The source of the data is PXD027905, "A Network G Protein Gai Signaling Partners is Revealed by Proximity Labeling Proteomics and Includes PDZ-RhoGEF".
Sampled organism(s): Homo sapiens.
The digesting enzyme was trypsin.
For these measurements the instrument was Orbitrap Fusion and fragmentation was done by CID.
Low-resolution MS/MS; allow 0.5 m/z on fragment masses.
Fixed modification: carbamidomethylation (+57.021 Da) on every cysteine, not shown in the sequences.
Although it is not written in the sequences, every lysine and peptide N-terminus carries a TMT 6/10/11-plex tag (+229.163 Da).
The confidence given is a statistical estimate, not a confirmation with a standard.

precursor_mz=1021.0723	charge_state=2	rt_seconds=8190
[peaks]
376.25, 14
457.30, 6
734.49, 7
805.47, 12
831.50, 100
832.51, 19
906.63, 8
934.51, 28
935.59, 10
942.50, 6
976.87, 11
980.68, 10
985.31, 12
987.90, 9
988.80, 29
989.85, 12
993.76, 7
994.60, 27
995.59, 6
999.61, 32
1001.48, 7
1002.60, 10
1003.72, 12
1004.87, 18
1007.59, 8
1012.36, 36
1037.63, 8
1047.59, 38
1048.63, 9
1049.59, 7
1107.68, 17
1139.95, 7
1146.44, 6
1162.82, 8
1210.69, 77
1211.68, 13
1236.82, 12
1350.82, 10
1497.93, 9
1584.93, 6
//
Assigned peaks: 376.25 is y1; 734.49 is y5; 831.50 is y6; 994.60 is y7; 1107.68 is y8; 1236.82 is y9; 1350.82 is y10; 1497.93 is y11; 1584.93 is y12; 457.30 is b2; 805.47 is b5; 934.51 is b6; 1047.59 is b7; 1210.69 is b8; 906.63 is a6; 1012.36 is p-H2O++; 832.51 is y6 M+1; 935.59 is b6 M+1; 995.59 is y7 M+1; 1048.63 is b7 M+1; 1211.68 is b8 M+1
Best match: NLSFNELYPSGTLK, probability 99%
Mods: only the fixed ones; Molecular formula: C88[13C]8H151N19[15N]2O27; Precursor error: +0.2 ppm; Backbone bonds with an ion: 9 of 13; From protein: Protein ELYS (AHCTF1, Q8WYP5); Location: 1539-1552; Taxon: Homo sapiens; Observed mass: 2040.130 Da; Stretches of unproven order: N1-L2, S10-L13